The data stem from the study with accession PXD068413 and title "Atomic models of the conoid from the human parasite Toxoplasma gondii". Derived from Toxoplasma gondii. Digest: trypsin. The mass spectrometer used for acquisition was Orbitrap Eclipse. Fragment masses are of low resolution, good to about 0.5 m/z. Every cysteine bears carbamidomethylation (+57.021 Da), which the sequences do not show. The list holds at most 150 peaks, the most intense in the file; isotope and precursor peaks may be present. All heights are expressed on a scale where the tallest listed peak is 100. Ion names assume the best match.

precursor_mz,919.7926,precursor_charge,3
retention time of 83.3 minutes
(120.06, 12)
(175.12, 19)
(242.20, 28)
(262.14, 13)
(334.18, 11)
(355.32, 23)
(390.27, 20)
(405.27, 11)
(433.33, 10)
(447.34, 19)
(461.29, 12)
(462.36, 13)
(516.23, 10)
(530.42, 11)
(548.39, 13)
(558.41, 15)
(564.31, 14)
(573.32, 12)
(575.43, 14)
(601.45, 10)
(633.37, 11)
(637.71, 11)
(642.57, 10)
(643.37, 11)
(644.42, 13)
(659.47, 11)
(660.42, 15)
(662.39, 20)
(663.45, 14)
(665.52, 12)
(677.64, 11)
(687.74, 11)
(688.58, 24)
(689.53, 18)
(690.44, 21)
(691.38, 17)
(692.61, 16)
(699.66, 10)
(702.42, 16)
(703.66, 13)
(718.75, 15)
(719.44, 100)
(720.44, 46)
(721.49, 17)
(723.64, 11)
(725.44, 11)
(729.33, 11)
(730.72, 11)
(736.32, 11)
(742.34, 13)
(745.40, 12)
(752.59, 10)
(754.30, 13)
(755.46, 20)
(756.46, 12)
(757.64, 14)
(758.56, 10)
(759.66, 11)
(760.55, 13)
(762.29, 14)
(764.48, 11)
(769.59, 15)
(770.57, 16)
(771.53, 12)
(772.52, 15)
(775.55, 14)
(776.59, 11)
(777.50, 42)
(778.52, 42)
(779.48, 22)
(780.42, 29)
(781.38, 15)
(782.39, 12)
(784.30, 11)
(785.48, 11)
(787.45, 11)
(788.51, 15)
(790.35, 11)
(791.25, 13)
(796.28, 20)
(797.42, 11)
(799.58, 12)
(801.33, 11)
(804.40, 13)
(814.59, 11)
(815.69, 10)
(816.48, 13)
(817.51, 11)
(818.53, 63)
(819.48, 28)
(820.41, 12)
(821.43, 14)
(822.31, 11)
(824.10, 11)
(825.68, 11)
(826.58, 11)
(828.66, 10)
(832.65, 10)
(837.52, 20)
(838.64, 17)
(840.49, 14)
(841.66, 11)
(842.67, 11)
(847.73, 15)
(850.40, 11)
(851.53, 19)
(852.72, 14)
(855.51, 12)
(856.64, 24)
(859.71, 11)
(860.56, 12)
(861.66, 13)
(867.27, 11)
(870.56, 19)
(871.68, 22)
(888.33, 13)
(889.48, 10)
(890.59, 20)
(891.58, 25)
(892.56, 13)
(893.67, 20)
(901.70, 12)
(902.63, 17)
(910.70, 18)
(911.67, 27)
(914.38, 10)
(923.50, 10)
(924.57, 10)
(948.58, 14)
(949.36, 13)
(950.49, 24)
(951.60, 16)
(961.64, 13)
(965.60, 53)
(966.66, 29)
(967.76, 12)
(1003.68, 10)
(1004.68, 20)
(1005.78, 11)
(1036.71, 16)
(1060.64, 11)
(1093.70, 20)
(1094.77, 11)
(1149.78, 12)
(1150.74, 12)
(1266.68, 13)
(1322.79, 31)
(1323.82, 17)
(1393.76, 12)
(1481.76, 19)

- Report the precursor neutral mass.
  Take the m/z, subtract 1.00728, multiply what remains by 3, and you get 2756.356 Da.

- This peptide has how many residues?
  It has 28 residues.

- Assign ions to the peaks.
  175.12 y(1); 242.20 b(2); 262.14 y(2); 355.32 b(3); 390.27 y(4); 461.29 y(5); 548.39 y(6); 558.41 b(5)-NH3; 575.43 b(5); 633.37 y(14)++; 644.42 y(7)-H2O; 662.39 y(7); 688.58 b(6) or y(16)-H2O++; 702.42 y(8)-NH3; 719.44 y(8); 720.44 y(8) isotope; 775.55 b(15)++; 818.53 y(9); 819.48 y(9) isotope; 851.53 b(7); 852.72 b(7) isotope; 861.66 b(17)++; 948.58 y(10)-NH3; 965.60 y(10); 966.66 y(10) isotope; 1003.68 b(9)-H2O; 1093.70 y(12); 1094.77 y(12) isotope; 1322.79 y(27)++ or y(15); 1393.76 y(16)

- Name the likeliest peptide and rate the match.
  1. IQLYGLYVAQQSAGGDGAFVGNSAGASR 99%

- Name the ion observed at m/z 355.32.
  The ion b(3) accounts for m/z 355.32: the first 3 residues (IQL), charge 1+.